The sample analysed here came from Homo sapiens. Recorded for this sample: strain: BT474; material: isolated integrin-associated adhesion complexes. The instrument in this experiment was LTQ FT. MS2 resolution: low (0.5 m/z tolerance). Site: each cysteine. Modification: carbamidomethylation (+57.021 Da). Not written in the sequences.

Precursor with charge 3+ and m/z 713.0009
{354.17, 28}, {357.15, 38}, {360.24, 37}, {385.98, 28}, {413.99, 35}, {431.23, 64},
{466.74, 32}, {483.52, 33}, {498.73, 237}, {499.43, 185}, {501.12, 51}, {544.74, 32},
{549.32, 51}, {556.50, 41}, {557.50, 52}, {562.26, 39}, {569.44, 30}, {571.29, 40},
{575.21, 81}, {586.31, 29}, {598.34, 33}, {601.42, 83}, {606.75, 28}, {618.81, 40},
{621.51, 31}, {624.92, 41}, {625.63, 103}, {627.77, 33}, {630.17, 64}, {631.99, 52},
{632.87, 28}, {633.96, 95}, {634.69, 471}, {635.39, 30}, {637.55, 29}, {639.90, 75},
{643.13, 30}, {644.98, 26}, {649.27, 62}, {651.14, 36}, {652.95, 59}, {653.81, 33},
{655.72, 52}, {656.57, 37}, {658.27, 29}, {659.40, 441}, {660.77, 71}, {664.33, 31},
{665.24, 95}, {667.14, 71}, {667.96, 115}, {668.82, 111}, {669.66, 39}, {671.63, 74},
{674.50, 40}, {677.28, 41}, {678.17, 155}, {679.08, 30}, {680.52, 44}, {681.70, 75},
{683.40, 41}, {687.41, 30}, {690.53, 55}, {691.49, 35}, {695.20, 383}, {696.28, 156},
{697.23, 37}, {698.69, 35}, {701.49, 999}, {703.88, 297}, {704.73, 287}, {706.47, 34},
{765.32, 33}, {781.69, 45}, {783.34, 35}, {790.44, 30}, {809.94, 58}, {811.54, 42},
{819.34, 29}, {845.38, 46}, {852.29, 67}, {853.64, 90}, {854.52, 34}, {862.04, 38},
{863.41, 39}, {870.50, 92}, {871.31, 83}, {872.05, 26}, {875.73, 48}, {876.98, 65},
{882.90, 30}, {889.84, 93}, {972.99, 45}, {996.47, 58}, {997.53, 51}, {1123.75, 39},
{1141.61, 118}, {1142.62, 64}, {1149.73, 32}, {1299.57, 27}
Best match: GSP(+15.99)GADGP(+15.99)AGAP(+15.99)GTP(+15.99)GPQGIAGQR, good, 85% / GSP(+15.99)GADGP(+15.99)AGAP(+15.99)GTPGP(+15.99)QGIAGQR, speculative, 10%
Localization is not certain.
Molecular formula: C86H137N29O35
Monoisotopic mass: 2135.9832 Da
Error: -1.1 ppm
Species: Homo sapiens
Observed mass: 2135.981 Da
Order not fixed by the main ion series: G1-A11, P12-T14, P15-Q18, G19-A21, G22-R24
Explained peaks, assuming the first:
y3 360.24
y10++ 498.73
y6 601.42
y13-H2O++ 625.63
y13++ 634.69
b11 870.50
b21++ 889.84
b14 1141.61
b14 isotope 1142.62